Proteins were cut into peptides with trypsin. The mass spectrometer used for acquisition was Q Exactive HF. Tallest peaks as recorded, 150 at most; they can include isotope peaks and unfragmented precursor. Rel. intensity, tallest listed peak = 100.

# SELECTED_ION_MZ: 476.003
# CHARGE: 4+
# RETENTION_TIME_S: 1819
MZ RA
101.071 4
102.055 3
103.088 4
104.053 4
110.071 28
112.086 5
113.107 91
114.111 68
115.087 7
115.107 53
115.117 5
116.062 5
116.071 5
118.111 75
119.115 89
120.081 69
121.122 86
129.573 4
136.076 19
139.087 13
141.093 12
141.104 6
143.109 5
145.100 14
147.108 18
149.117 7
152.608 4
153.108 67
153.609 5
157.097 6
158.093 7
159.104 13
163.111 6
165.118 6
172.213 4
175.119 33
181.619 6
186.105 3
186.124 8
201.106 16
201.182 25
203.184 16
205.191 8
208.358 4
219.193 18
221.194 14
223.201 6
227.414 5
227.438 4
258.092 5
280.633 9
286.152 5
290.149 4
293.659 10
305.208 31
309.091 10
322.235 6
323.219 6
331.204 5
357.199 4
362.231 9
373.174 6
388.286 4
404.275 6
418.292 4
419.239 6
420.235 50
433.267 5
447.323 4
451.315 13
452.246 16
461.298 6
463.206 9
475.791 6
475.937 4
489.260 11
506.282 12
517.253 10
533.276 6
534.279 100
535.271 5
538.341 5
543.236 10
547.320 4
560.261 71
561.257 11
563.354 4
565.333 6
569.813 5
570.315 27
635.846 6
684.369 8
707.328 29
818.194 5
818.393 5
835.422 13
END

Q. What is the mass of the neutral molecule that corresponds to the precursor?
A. 1899.983 Da. Working: subtract the proton mass 1.00728 from the m/z, then multiply by 4.

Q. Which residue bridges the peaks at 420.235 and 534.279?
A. For a gap of 114.044, the match is asparagine (N), with residue mass 114.043.

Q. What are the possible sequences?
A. (itraq8)-DNPMK(itraq8)FPC(cam)QR
Match confidence: high

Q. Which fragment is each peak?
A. 175.119 y1, 463.206 y3, 560.261 y4, 280.633 y4^2, 707.328 y5, 570.315 y6^2, 635.846 y7^2, 684.369 y8^2, 420.235 b1, 534.279 b2, 158.093 y1-NH3, 286.152 y2-NH3, 543.236 y4-NH3, 517.253 b2-NH3, 506.282 a2, 101.071 Q immonium, 104.053 M immonium, 112.086 R-NH3 immonium, 113.107 reporter, 114.111 reporter, 115.107 reporter, 115.117 reporter, 118.111 reporter, 119.115 reporter, 121.122 reporter

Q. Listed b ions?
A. b1 and b2.

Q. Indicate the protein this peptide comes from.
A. Complement C3 (C3, Q2UVX4, Bos taurus), residues 698 to 707 (other genes whose proteins hold it: 11).